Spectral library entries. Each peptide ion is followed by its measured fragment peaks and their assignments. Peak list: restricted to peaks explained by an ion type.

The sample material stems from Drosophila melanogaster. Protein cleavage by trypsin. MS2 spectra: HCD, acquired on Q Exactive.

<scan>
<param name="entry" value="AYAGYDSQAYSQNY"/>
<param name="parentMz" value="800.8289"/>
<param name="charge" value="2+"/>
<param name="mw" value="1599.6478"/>
<mz_array>101.071 136.076 182.081 198.087 207.113 216.098 233.092 235.107 243.109 251.101 279.097 287.134 292.129 296.124 306.144 313.113 330.140 331.124 363.166 402.162 406.172 407.155 494.188 511.215 838.332 856.347 927.382</mz_array>
<intensity_array>11 100 15 4 44 26 5 35 4 5 22 7 8 20 7 9 6 14 11 7 6 14 11 4 5 6 9</intensity_array>
<annotation>"Imm-Q" "Imm-Y" "y1+" "int. SQ-H2O" "a2+" "int. SQ" "int. YS-H2O" "b2+" "int. QN" "int. YS" "y2-NH3+" "int. SQA" "int. YAG" "y2+" "b3+" "int. DSQ-H2O" "int. SQN" "int. DSQ" "b4+" "int. DSQA" "y3-H2O+" "y3-NH3+" "y4-NH3+" "y4+" "b8-H2O+" "b8+" "b9+"</annotation>
</scan>
Confidence: near certain, 99%

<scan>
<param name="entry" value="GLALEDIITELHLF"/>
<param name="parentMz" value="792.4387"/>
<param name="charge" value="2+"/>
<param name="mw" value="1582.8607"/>
<mz_array>110.071 120.081 143.118 157.133 171.113 185.128 197.128 215.139 223.155 229.118 242.150 245.077 251.150 327.236 355.234 358.159 364.232 380.194 416.229 429.198 481.241 529.314 599.304 712.385 759.404 872.491 985.562 1100.605 1229.639</mz_array>
<intensity_array>31 19 50 23 80 19 16 14 12 6 100 7 44 11 12 22 11 9 38 13 14 15 6 6 20 19 7 10 10</intensity_array>
<annotation>"Imm-H" "Imm-F" "a2+" "int. LA-CO" "b2+" "int. LA" "int. IT-H2O" "int. IT" "int. LH-CO" "int. DI" "b3+" "int. ED" "int. LH" "a4+" "b4+" "int. LED" "int. LHL" "int. ELH" "y3+" "int. ALED" "int. TELH" "y4+" "b6+" "b7+" "y6+" "y7+" "y8+" "y9+" "y10+"</annotation>
</scan>
Confidence: near certain, 99%